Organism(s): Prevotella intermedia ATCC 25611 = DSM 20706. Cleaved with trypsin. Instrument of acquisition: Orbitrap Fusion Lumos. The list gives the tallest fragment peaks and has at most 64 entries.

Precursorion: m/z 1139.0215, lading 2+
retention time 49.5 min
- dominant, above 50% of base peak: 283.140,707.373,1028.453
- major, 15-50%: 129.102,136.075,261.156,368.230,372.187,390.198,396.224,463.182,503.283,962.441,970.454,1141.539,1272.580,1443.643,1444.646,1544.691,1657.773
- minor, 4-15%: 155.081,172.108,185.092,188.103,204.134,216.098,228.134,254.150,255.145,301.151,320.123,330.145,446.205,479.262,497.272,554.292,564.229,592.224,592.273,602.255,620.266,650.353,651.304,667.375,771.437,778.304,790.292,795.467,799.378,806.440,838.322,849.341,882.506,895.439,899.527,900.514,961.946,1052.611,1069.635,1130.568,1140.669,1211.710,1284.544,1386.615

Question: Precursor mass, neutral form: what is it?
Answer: That works out to 2276.028 Da: (m/z − 1.00728) × 2.

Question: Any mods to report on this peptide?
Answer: Yes, modified as follows: cysteinylation on C13.

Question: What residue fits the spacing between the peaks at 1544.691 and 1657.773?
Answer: The residue mass of leucine or isoleucine (L/I) is 113.084, which matches the gap of 113.082.

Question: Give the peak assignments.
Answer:
204.134	y2
261.156	y3
390.198	y4
503.283	y5
650.353	y6
707.373	y7
806.440	y8
1028.453	y9
1141.539	y10
1272.580	y11
1386.615	y12
1443.643	y13
1544.691	y14
1657.773	y15
970.454	y18++
620.266	b6
129.102	y1-H2O
372.187	y4-H2O
961.946	y18-NH3++
320.123	b3-H2O
602.255	b6-H2O
592.273	a6
155.081	int PG
283.140	int PGQ
396.224	int PGQI
446.205	int YPGQ
497.272	int PGQIT
554.292	int PGQITG
136.075	Imm-Y
962.441	y18-NH3++ M+1
1444.646	y13 M+1

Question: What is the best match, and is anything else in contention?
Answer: SSYPGQITGNMIC[Cysteinyl]VGFLEGGK
Estimated probability: 0.90

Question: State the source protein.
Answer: Trypsin (P00761, Sus scrofa), residues 158 to 178.

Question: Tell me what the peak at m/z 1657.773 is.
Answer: The annotation at m/z 1657.773 is y15, which stands for the last 15 residues (ITGNMICVGFLEGGK), charge 1+.

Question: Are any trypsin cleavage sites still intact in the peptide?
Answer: Zero.